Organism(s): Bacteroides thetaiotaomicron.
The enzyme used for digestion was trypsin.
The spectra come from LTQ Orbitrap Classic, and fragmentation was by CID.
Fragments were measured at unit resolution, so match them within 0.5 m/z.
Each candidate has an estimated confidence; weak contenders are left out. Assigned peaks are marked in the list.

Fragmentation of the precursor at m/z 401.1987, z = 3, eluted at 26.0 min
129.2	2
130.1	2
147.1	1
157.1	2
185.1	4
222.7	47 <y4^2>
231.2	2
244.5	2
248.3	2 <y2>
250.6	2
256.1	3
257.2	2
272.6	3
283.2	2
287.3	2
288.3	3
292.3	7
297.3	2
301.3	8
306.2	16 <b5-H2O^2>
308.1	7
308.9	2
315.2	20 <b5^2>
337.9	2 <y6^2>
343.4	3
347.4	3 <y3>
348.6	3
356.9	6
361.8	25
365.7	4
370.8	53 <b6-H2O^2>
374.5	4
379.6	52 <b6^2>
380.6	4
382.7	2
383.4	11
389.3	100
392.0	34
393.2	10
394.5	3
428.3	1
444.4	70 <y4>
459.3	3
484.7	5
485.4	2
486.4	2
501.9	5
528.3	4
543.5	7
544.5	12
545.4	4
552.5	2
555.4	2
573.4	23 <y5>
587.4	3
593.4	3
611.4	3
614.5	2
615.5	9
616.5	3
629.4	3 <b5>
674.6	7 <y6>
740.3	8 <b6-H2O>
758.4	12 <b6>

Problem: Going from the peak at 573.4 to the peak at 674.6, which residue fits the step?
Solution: That is a gap of 101.2, so it matches threonine (T) (residue mass 101.0).

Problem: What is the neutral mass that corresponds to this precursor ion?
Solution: Multiplying (m/z − 1.00728) by 3 gives a neutral mass of 1200.574 Da.

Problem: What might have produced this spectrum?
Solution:
1. EHNFTEPVTK	99%